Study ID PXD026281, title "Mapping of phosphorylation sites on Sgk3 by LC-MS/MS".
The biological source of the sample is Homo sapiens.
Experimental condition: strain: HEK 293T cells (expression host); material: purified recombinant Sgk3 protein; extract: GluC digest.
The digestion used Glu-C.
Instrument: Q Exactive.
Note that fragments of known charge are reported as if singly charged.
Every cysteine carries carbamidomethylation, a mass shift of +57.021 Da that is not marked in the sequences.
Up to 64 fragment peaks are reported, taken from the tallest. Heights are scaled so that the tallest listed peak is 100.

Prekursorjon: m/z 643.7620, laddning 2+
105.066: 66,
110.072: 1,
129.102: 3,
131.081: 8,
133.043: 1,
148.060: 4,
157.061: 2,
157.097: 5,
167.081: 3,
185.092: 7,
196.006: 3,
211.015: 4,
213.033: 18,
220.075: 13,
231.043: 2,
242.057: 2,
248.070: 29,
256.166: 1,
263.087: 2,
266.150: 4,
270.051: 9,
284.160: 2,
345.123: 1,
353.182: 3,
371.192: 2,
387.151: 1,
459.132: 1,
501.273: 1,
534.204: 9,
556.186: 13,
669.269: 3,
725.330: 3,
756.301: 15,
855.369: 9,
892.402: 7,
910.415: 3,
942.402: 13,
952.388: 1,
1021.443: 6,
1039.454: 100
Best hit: SCPSVSIPSSDE + a sodium ion in place of a proton (+21.982 Da) (site open)
Certainty: 90%
Source protein: Serine/threonine-protein kinase Sgk3 (SGK3, Q96BR1) | Residues: 12-23
Peak labels:
  133.043 immonium C(cam)
  148.060 y1
  157.097 int. PS-CO
  167.081 int. PS-H2O
  185.092 int. PS
  220.075 a2
  248.070 b2
  266.150 int. PSV-H2O
  284.160 int. PSV
  345.123 b3
  371.192 int. PSVS
  459.132 y4
  556.186 y5
  669.269 y6
  756.301 y7
  855.369 y8
  942.402 y9
  1021.443 y10-H2O
  1039.454 y10